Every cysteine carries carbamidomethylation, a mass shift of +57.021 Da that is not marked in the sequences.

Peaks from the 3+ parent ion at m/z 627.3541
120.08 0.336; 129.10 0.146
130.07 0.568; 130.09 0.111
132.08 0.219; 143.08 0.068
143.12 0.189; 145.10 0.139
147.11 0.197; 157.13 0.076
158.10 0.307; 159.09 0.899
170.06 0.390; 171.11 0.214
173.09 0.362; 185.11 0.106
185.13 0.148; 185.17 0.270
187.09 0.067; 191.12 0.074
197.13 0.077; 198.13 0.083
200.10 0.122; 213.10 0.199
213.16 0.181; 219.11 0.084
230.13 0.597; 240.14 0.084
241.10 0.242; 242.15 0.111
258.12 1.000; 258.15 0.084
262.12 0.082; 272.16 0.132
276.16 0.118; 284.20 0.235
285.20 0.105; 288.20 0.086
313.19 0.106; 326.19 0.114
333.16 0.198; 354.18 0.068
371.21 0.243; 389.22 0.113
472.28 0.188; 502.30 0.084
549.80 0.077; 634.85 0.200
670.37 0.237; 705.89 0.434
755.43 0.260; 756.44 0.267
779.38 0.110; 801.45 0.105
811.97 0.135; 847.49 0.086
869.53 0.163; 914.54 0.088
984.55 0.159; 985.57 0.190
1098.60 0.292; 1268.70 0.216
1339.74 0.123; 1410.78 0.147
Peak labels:
129.10: y1-H2O
130.09: y1-NH3
143.08: internal AA
143.12: internal VA-CO
147.11: y1
157.13: internal AL-CO
159.09: immonium W
171.11: internal VA
185.13: internal AL
185.17: internal LV-CO
197.13: internal PV
200.10: internal AAG
213.16: internal LV
230.13: a2
242.15: internal IQ
258.12: b2
258.15: y2-H2O
276.16: y2
284.20: internal ALV
313.19: internal AAGL
371.21: b3
472.28: y4
549.80: y9(2+)
634.85: y11(2+)
670.37: y12(2+)
705.89: y13(2+)
755.43: y14(2+)
756.44: y6
811.97: y15(2+)
847.49: y16(2+)
869.53: y7
984.55: y8
1098.60: y9
1268.70: y11
1339.74: y12
1410.78: y13
Ranking:
#1 WALVAAGLNDIQRPVEK (almost certain, 99%)
Modifications: none
Molecular formula: C85H138N24O24
Theoretical neutral mass: 1879.0316 Da
Share of listed intensity explained: 63%
Backbone bonds with an ion: 13 of 16
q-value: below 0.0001
Protein match: Mitochondrial pyruvate carrier (CAALFM_CR08610WA, Q5A328)
Residues: 33-49
Taxon: Candida albicans
Observed mass: 1879.040 Da
Stretches of unproven order: G7-L8, Q12-R13, P14-V15

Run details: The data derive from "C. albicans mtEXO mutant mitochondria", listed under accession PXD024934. The sample analysed here came from Candida albicans. Sample conditions: material: isolated mitochondria; extract: FASP trypsin digest. Protease used: trypsin. Instrument = LTQ Orbitrap Elite; fragmentation = HCD.